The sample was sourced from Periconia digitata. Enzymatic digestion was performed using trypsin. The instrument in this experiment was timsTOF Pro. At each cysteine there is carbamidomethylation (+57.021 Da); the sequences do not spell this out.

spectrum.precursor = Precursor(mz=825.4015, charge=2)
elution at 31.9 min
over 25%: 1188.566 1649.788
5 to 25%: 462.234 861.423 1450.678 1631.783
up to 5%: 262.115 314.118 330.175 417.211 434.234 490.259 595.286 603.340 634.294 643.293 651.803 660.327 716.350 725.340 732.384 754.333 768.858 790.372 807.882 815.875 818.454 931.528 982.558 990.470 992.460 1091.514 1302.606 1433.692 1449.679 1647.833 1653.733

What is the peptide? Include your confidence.
LSFNPTEEELSIDR (near certain)

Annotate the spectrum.
490.26  y4
603.34  y5
732.38  y6
861.42  y7
990.47  y8
1091.51  y9
1188.57  y10
1302.61  y11
651.80  y11 2+
1449.68  y12
725.34  y12 2+
768.86  y13 2+
462.23  b4
660.33  b6
643.29  y11-NH3 2+
330.18  b3-H2O
434.23  a4
1649.79  precursor

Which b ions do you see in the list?
b4 and b6.

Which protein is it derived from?
Eukaryotic translation initiation factor 3 subunit E (INT6, A0A9W4UKV9), residues 34 to 47.